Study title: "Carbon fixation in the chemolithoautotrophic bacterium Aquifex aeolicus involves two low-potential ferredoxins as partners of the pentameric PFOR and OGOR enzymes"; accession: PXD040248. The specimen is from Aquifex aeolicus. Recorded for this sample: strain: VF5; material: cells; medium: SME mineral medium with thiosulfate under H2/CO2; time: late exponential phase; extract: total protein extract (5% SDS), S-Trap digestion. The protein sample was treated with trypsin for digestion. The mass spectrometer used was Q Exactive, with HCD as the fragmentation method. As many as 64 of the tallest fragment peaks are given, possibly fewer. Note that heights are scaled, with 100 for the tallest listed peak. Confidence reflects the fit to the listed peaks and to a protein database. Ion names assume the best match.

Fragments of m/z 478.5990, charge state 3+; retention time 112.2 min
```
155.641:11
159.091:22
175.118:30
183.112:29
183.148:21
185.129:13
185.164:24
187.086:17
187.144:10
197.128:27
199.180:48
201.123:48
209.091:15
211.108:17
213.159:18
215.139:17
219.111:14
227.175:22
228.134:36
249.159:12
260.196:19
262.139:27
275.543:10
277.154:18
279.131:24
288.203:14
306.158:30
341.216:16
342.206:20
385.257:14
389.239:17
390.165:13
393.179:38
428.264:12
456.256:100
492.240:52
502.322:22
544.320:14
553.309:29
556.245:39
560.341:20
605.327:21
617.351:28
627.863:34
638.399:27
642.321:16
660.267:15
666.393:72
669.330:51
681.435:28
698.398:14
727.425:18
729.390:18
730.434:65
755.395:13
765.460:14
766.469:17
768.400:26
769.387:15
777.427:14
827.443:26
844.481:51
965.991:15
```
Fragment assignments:
mz,ion
262.139,y2
393.179,y3
556.245,y4
669.330,y5
768.400,y6
456.256,b4
553.309,b5
277.154,b5 2+
666.393,b6
765.460,b7
428.264,a4
638.399,a6
First choice: RGLEPLVIYMDK (99%)
Mods: none
Molecular formula: C65H108N16O18S
Bond coverage: 7 of 11
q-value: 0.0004
Protein: Thiol:disulfide interchange protein (dsbC, O67863)
Protein positions: 56-67
Precursor neutral mass: 1432.775 Da